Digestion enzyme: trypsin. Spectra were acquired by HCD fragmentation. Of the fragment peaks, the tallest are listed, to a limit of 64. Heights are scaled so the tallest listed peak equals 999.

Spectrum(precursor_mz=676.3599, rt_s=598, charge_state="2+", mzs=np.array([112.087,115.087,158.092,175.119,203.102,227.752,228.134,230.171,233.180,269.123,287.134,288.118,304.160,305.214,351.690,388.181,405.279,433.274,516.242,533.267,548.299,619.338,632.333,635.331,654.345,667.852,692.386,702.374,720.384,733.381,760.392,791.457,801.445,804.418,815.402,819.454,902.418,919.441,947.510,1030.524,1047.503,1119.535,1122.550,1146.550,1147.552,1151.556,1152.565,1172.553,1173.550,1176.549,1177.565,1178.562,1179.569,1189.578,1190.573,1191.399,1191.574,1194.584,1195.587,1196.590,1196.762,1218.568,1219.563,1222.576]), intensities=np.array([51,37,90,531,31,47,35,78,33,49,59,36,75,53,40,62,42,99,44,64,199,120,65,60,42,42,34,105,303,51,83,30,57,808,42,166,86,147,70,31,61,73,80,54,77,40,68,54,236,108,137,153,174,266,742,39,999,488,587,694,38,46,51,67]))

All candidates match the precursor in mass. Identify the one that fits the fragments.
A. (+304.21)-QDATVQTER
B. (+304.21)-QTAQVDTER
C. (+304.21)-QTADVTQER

Answer: A

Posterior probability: 99%
Labelled peaks: 112.087 -> imm(R-NH3), 158.092 -> y1-NH3, 175.119 -> y1, 287.134 -> y2-NH3, 288.118 -> internal-DAT, 304.160 -> y2, 305.214 -> intact tag, 388.181 -> y3-NH3, 405.279 -> a1, 433.274 -> b1, 516.242 -> y4-NH3, 533.267 -> y4, 548.299 -> b2, 619.338 -> b3, 632.333 -> y5, 667.852 -> precursor-NH3++, 692.386 -> a4, 702.374 -> b4-H2O, 720.384 -> b4, 733.381 -> y6, 791.457 -> a5, 801.445 -> b5-H2O, 804.418 -> y7, 819.454 -> b5, 902.418 -> y8-NH3, 919.441 -> y8, 947.510 -> b6